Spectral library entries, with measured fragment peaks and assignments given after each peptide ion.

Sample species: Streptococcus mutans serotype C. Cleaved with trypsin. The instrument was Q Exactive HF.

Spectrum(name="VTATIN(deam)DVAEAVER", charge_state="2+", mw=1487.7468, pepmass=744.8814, m_z=[1003.4634, 1116.5503, 773.4135, 183.1126, 355.1966, 228.1341, 254.1493, 888.4399, 217.1520, 201.1230, 173.1290, 129.1021, 1288.6041, 674.3456, 1217.6082, 474.2675, 256.1281, 373.2075, 303.6957, 187.1441, 274.1378, 175.1185, 913.4120, 1013.4600, 986.4589, 128.1068, 278.0474], i=[100, 34, 30, 21, 20, 20, 18, 16, 16, 14, 14, 13, 13, 13, 10, 7, 7, 7, 6, 6, 5, 5, 5, 5, 5, 4, 4], annotation=["y9", "y10", "y7", "b2-H2O", "b4-H2O", "", "b3-H2O", "y8", "", "b2", "a2", "", "", "y6", "y11", "y4", "int. TAT-H2O", "b4", "", "", "int. TAT", "y1", "", "", "", "", ""])
Match probability: 99%